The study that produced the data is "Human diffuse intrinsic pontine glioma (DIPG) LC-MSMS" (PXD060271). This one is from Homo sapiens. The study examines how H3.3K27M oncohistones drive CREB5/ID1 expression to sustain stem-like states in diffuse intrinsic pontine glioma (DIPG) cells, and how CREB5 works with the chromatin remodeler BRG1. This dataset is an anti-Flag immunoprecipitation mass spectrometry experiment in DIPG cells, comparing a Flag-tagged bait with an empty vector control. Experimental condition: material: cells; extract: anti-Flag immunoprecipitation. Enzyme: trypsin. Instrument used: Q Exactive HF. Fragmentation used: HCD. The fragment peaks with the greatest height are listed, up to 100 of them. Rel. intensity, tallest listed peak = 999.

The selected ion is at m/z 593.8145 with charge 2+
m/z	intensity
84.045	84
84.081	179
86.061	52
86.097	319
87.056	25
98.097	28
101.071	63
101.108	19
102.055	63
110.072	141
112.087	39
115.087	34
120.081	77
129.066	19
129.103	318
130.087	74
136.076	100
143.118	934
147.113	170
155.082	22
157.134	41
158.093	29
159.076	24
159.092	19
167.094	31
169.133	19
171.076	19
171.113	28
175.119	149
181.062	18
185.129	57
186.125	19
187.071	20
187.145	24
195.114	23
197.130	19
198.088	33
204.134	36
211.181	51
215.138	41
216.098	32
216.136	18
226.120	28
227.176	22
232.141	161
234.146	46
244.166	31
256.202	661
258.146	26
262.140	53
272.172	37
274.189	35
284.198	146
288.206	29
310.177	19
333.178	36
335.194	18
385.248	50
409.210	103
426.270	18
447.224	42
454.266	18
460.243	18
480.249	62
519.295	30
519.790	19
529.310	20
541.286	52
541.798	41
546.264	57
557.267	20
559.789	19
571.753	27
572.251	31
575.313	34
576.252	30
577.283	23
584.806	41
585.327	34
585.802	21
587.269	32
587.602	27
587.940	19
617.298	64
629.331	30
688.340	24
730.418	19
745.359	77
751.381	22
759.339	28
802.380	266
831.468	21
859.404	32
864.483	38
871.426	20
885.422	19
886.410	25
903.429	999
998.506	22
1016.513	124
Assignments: {"y1 +R": 175.119, "y2 +G": 232.141, "y5 +AQD": 546.264, "y6 +A": 617.298, "y7 +A": 688.340, "y8 +G": 745.359, "y9 +G": 802.380, "y10 +T": 903.429, "y11 +I": 1016.513, "b1 +[+57.0215]-I": 171.113, "b2 +I": 284.198, "b3 +T": 385.248, "y1-NH3": 158.093, "y10-H2O": 885.422, "y10-NH3": 886.410, "y11-H2O": 998.506, "a1": 143.118, "a2": 256.202, "parent-H2O++": 584.806, "int GA": 129.066, "int TG": 159.076, "int IT-CO": 187.145, "int IT-H2O": 197.130, "int TGG-H2O": 198.088, "int IT": 215.138, "int TGG": 216.098, "imm. Q-NH3": 84.045, "imm. L/I": 86.097, "imm. Q": 101.071, "imm. R-NH3": 112.087}
Candidate: [+57.0215]-IITGGAAAQDGR [80%]